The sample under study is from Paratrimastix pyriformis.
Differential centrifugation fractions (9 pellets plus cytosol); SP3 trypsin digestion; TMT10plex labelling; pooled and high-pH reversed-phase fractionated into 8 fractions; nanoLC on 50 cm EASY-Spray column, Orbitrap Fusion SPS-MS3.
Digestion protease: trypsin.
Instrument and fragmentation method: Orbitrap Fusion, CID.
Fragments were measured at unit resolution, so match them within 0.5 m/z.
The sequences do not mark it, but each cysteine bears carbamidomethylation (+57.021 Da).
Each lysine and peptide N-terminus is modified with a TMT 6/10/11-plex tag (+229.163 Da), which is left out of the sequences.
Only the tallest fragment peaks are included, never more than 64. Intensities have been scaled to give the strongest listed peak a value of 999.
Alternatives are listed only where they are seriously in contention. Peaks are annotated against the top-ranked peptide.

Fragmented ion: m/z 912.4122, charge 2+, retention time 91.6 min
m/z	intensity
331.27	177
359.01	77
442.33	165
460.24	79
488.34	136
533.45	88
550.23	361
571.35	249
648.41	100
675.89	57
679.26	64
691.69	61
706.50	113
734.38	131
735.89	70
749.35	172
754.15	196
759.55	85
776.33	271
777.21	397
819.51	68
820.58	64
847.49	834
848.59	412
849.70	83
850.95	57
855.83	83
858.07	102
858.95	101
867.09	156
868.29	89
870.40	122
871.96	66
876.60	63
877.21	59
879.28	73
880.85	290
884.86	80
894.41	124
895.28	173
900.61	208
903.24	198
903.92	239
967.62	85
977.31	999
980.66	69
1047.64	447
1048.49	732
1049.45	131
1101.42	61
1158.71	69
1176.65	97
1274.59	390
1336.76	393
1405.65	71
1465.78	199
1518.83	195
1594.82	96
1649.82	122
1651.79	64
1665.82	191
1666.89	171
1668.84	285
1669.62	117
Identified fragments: 550.23 -> y4, 679.26 -> y5, 776.33 -> y6, 847.49 -> y7, 1047.64 -> y9, 1176.65 -> y10, 1336.76 -> y11, 1465.78 -> y12, 488.34 -> b2, 648.41 -> b3, 777.21 -> b4, 977.31 -> b6, 1048.49 -> b7, 1274.59 -> b9, 1405.65 -> b10, 1518.83 -> b11, 1649.82 -> b12, 533.45 -> y4-NH3, 1158.71 -> y10-H2O, 331.27 -> a1, 460.24 -> a2, 749.35 -> a4, 759.55 -> b4-H2O or y6-NH3, 903.24 -> precursor-H2O²⁺, 848.59 -> y7 M+1, 1049.45 -> b7 M+1
Likeliest peptide: EECEAEAPEMLMR
Confidence: 99%
Chemical formula: C71[13C]4H123N18[15N]O27S3
Monoisotopic mass: 1822.8102 Da
Error: -0.2 ppm
Explained intensity: 61%
Cleavages seen: 11 of 12
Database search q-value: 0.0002
Organism: Paratrimastix pyriformis
Observed mass: 1822.810 Da
Residues whose order the peaks leave open: A5-E6